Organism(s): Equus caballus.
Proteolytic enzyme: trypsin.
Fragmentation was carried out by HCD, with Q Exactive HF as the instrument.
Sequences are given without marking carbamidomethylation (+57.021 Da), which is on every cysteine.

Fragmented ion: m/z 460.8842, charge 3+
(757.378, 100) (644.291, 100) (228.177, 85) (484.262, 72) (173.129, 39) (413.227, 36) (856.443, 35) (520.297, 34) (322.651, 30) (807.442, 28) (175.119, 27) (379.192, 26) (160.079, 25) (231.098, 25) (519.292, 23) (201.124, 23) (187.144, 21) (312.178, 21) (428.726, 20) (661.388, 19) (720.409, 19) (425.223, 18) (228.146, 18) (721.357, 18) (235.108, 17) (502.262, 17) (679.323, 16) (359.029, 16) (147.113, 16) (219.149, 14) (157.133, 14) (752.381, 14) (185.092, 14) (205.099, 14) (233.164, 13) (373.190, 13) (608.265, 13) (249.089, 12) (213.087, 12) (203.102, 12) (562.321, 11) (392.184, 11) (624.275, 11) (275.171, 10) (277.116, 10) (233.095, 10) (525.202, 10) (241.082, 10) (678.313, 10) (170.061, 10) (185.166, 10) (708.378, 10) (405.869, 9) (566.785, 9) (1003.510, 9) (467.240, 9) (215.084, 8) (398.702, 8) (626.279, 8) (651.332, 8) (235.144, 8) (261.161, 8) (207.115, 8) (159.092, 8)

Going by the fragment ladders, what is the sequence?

The precursor sits at m/z 460.8842 with charge 3+, so the neutral mass is 1379.631 Da.

y series (read from the C-terminus; start 19.018, water plus a proton):
y1 175.119: +156.101 = R
y2 312.178: +137.059 = H
y3 413.227: +101.049 = T
y4 484.262: +71.035 = A
y5 644.291: +160.029 = C(+57.02)
y6 757.378: +113.087 = L/I
y7 856.443: +99.065 = V
y8 1003.510: +147.067 = F
Last y -> MH+ (whole peptide): 377.13 = a stretch that the mass alone does not identify

b ladder, read from the N-terminal end, beginning with a proton (1.007):
b2 249.089: +248.082 = a gap that could be M(+15.99) + T
b4 525.202: +276.113 = a gap that could be E + F
b5 624.275: +99.073 = V

Between the cleavages of b 249.089 and y 1003.510, by the precursor mass: 129.05 = E

Reading, N- to C-terminus: (248.082 Da)EFVLCATHR (unresolved stretches are given as masses). Each L may be isoleucine.

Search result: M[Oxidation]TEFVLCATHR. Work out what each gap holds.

Gap 248.082 -> M[Oxidation]T (248.083)
Calculated mass 1379.633 Da; observed 1379.631 Da.

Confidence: 0.99
What each peak is: 175.119 -> y1 | 312.178 -> y2 | 413.227 -> y3 | 207.115 -> y3++ | 484.262 -> y4 | 644.291 -> y5 | 322.651 -> y5++ | 757.378 -> y6 | 379.192 -> y6++ | 856.443 -> y7 | 428.726 -> y7++ | 1003.510 -> y8 | 502.262 -> y8++ | 566.785 -> y9++ | 249.089 -> b2 | 525.202 -> b4 | 624.275 -> b5 | 467.240 -> y4-NH3 | 626.279 -> y5-H2O | 185.092 -> b2-CH4SO | 203.102 -> TE-CO internal | 213.087 -> TE-H2O internal | 231.098 -> TE internal | 277.116 -> EF internal | 373.190 -> VLC internal